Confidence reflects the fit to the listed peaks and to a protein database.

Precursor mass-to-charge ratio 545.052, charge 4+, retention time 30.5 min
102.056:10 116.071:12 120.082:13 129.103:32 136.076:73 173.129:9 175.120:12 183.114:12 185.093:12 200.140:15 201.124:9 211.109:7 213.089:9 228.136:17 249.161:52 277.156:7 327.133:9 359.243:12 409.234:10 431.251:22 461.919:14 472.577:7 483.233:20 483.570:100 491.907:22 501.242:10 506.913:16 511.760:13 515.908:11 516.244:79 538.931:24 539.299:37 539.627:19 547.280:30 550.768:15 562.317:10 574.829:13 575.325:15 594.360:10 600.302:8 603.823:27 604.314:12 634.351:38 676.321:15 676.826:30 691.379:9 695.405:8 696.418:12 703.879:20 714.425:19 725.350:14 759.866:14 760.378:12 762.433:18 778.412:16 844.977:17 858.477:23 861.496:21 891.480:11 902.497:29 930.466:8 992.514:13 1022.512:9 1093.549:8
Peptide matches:
1. KLADFPEEVALGAKDLAPHR	0.90
Elemental formula: C98H157N27O29; Cleavages seen: 5 of 19; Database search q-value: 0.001; Order not fixed by the main ion series: K1-F5, P6-E8, A10-A17, P18-H19
Marked peaks:
102.06 → E immonium
120.08 → F immonium
175.12 → y1
409.23 → y3
574.83 → y11++
575.33 → b5
930.47 → b8

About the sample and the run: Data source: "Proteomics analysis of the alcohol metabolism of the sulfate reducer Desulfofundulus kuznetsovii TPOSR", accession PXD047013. The specimen is from Desulfofundulus sp. TPOSR. Conditions of this sample: strain: TPOSR (DSM 110707); genome: GCF_011393055.1; material: cells; treatment: lactate (20 mM) as electron donor; time: mid-exponential phase. Protease: trypsin. Fragment spectra were generated by HCD and measured on Orbitrap Exploris 480.